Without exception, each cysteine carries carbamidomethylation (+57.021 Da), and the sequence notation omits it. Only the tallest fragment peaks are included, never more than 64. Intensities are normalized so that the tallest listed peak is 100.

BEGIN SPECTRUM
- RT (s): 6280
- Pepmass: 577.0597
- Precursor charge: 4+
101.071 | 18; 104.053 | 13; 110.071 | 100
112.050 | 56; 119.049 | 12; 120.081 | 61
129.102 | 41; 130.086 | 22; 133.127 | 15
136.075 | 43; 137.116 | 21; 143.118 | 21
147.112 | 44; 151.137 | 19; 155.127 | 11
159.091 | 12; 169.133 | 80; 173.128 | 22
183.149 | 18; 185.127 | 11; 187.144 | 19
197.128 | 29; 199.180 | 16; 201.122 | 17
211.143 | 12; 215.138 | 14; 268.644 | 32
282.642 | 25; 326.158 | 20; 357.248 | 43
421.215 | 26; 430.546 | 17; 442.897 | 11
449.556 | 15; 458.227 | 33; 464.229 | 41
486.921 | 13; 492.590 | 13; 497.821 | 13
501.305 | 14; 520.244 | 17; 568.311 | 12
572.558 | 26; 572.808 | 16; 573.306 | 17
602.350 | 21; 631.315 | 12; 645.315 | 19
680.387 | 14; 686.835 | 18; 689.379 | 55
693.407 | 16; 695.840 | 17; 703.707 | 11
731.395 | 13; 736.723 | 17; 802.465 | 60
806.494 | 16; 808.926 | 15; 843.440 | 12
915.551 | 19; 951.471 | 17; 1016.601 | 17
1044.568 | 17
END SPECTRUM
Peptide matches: {"PVETHSLQM(ox)LHTILSTGSPLK": "99%"}
Modified residues: oxidation on M9; Molecular formula: C101H169N27O32S; Calculated monoisotopic mass: 2304.2148 Da; Precursor mass error: -2.2 ppm; Protein's organism: Homo sapiens; Measured neutral mass: 2304.210 Da
Peak labels:
147.112 → y1
357.248 → y3
501.305 → y5
602.350 → y6
689.379 → y7
802.465 → y8
915.551 → y9
1016.601 → y10
703.707 → y19^3
736.723 → y20^3
197.128 → b2
282.642 → b5^2
326.158 → b6^2
520.244 → b9^2
645.315 → b11^2
430.546 → b11^3
695.840 → b12^2
464.229 → b12^3
808.926 → b14^2
129.102 → y1-H2O
130.086 → y1-NH3
686.835 → b12-H2O^2
843.440 → b15-H2O^2
169.133 → a2
572.558 → prec-H2O^4
572.808 → prec-NH3^4
173.128 → SL-CO internal
183.149 → PL-CO internal
187.144 → TI-CO internal
201.122 → SL internal
211.143 → PL internal
215.138 → TI internal
101.071 → Imm-Q
104.053 → Imm-M
110.071 → Imm-H

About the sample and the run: Sample origin: Homo sapiens. Conditions of this sample: material: cultured cells; method: SILAC triplex (light, medium, heavy), Q Exactive HCD DDA; mixed cell types: embryonic stem cells, embryonic stem cell-derived MSC, bone marrow-derived MSC; extract: cytosolic protein fraction; fraction: 10. Protein digestion was performed with trypsin. Fragmented using HCD.